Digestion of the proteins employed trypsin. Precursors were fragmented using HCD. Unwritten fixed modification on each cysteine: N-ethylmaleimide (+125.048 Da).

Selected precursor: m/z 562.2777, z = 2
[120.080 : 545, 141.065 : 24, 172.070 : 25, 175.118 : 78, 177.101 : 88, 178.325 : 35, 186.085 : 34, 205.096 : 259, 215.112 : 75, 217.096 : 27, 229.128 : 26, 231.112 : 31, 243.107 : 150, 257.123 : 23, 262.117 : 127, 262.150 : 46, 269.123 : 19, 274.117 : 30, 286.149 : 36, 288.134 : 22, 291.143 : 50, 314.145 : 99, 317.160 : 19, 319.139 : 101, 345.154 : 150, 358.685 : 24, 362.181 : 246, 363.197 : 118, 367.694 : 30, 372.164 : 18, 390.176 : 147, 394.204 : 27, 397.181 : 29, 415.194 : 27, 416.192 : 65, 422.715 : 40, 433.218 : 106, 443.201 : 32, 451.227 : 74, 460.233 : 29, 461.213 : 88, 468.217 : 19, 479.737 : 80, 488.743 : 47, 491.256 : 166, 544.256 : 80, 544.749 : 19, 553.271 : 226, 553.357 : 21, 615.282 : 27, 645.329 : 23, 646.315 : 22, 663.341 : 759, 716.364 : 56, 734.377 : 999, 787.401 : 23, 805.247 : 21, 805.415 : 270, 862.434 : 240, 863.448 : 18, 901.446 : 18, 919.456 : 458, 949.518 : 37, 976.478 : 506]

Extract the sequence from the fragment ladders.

The precursor's neutral mass is 1122.541 Da, given m/z 562.2777 and charge 2+.

The y-ion series, read from the C-terminus, with a start of 19.018 (water plus a proton):
y1 175.118: +156.100 = R
y2 262.150: +87.032 = S
y3 363.197: +101.047 = T
y4 491.256: +128.059 = Q
y6 663.341: +172.085 = tentatively A + T, order unknown
y7 734.377: +71.036 = A
y8 805.415: +71.038 = A
y9 862.434: +57.019 = G
y10 919.456: +57.022 = G
y11 976.478: +57.022 = G
From the final y ion to the whole peptide (MH+): 147.07 = F

b ions, from the N-terminus, starting at a proton (1.007):
b2 205.096: +204.089 = tentatively F + G, order unknown
b3 262.117: +57.021 = G
b4 319.139: +57.022 = G
b5 390.176: +71.037 = A
b6 461.213: +71.037 = A

What the steps support is FGGGAA(172.085 Da)QTSR; they leave the rest open.

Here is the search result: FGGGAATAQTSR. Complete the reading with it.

The gap of 172.085 is TA, calculated 172.085.
Peptide mass: 1122.542 Da (calculated).

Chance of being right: 99%
Identified fragments: 175.12 y1; 262.15 y2; 363.20 y3; 491.26 y4; 663.34 y6; 734.38 y7; 367.69 y7(2+); 805.42 y8; 862.43 y9; 919.46 y10; 460.23 y10(2+); 976.48 y11; 488.74 y11(2+); 205.10 b2; 262.12 b3; 319.14 b4; 390.18 b5; 461.21 b6; 645.33 y6-H2O; 646.32 y6-NH3; 716.36 y7-H2O; 358.69 y7-H2O(2+); 787.40 y8-H2O; 394.20 y8-H2O(2+); 422.72 y9-H2O(2+); 901.45 y10-H2O; 451.23 y10-H2O(2+); 479.74 y11-H2O(2+); 372.16 b5-H2O; 443.20 b6-H2O; 544.26 b7-H2O; 615.28 b8-H2O; 177.10 a2; 291.14 a4; 362.18 a5; 433.22 a6; 553.27 prec-H2O(2+); 172.07 internal-GGG; 186.09 internal-GGA; 243.11 internal-GGGA; 257.12 internal-GGAA; 120.08 imm(F)